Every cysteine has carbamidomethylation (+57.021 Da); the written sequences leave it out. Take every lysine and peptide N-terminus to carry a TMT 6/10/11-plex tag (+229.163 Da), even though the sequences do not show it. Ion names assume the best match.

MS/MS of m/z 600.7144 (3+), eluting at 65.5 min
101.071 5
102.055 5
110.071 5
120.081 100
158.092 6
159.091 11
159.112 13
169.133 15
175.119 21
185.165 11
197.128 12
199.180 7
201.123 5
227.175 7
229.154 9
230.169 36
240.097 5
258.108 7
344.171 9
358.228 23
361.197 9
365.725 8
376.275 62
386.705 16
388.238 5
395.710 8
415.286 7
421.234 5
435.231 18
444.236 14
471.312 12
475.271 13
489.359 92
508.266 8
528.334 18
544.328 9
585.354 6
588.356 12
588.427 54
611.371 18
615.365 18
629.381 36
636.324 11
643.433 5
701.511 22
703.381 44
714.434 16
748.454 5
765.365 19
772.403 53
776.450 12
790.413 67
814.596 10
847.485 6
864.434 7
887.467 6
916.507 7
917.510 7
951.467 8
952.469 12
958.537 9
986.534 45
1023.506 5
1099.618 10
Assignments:
- y1 +K, 376.275
- y2 +I, 489.359
- y3 +V, 588.427
- y4 +L, 701.511
- y5 +L, 814.596
- b2 +SA, 388.238
- b3 +S, 475.271
- b4 +L, 588.356
- b5 +D, 703.381
- b6 +S, 790.413
- b7 +P, 887.467
- b8 +V, 986.534
- b9 +L, 1099.618
- b6-H2O, 772.403
- a8, 958.537
- int(PV-CO), 169.133
- int(PV), 197.128
- int(LL-CO), 199.180
- int(SL), 201.123
- int(LL), 227.175
- whole tag, 230.169
Proposed peptide: SASLDSPVLLVIK 99%
Modifications: only the fixed ones
Molecular formula: C77[13C]8H148N16[15N]2O23
Monoisotopic mass: 1799.1174 Da
Precursor error: +2.2 ppm
Share of listed intensity explained: 51%
Bonds covered: 11 of 12
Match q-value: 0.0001
Source protein: Nuclear receptor coactivator 7 (NCOA7, Q8NI08)
Residues: 824-836
Measured neutral mass: 1799.121 Da
Residues whose order the peaks leave open: S1-A2
Probable second peptide in the scan: QIGTFASVEQFWR (3+), giving y1 175.119, y2 361.197, b2 471.312, y3 508.266, b3 528.334, b4 629.381, y4 636.324, y5 765.365, b5 776.450, b6 847.485, y6 864.434, y7 951.467

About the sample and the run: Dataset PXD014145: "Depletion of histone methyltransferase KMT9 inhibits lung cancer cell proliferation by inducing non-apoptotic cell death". organism=Homo sapiens. Cells lysed in RapiGest/HEPES, reduced (DTT), alkylated (iodoacetamide), two-step trypsin digestion, iST desalting, TMT-10plex labelling, high-pH reversed-phase fractionation; nanoLC C18 on Q Exactive Plus, DDA top-10. Sample conditions: strain: A549; material: cells; time: 3 days after transfection; medium: DMEM with 10% fetal calf serum; mixed conditions: siControl and siKMT9alpha knock-down, 4 replicates each. Proteolysis was carried out with trypsin. The spectra were recorded with HCD fragmentation.